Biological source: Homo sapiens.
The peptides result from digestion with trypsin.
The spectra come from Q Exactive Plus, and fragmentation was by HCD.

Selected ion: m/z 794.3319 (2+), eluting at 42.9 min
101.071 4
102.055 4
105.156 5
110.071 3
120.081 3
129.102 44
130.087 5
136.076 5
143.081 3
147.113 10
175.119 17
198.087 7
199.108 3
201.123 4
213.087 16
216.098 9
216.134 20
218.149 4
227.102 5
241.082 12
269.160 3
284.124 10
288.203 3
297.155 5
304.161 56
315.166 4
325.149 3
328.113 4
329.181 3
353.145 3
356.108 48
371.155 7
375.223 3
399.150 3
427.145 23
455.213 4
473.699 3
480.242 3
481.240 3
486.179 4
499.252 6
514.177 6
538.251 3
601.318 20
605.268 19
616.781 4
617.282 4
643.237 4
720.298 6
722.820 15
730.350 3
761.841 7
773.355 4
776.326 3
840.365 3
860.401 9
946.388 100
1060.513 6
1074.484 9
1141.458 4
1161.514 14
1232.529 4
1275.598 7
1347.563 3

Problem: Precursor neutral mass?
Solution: 1586.649 Da; that is (m/z − 1.00728) times 2.

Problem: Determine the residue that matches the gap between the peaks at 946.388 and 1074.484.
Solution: Gap of 128.096 observed, consistent with residue mass 128.095 for lysine (K).

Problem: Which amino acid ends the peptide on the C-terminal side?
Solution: R = arginine.

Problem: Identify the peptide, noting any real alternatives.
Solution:
1. [+27.9949]-DPDASKPEDWDER	0.90

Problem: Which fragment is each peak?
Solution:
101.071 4 ?
102.055 4 imm E
105.156 5 ?
110.071 3 ?
120.081 3 ?
129.102 44 ?
130.087 5 ?
136.076 5 ?
143.081 3 ?
147.113 10 ?
175.119 17 y1
198.087 7 ?
199.108 3 internal-PE-CO
201.123 4 ?
213.087 16 a2
216.098 9 ?
216.134 20 internal-SK
218.149 4 ?
227.102 5 internal-PE
241.082 12 b2
269.160 3 ?
284.124 10 internal-PDA
288.203 3 ?
297.155 5 ?
304.161 56 y2
315.166 4 ?
325.149 3 ?
328.113 4 a3
329.181 3 ?
353.145 3 ?
356.108 48 b3
371.155 7 internal-PDAS
375.223 3 ?
399.150 3 a4
427.145 23 b4
455.213 4 ?
473.699 3 y7^2
480.242 3 ?
481.240 3 ?
486.179 4 a5
499.252 6 internal-PDASK
514.177 6 b5
538.251 3 ?
601.318 20 ?
605.268 19 y4
616.781 4 y10^2
617.282 4 y10^2 13C
643.237 4 internal-PEDWD
720.298 6 y5
722.820 15 y12^2
730.350 3 ?
761.841 7 ?
773.355 4 ?
776.326 3 ?
840.365 3 ?
860.401 9 ?
946.388 100 y7
1060.513 6 ?
1074.484 9 y8
1141.458 4 ?
1161.514 14 y9
1232.529 4 ?
1275.598 7 ?
1347.563 3 ?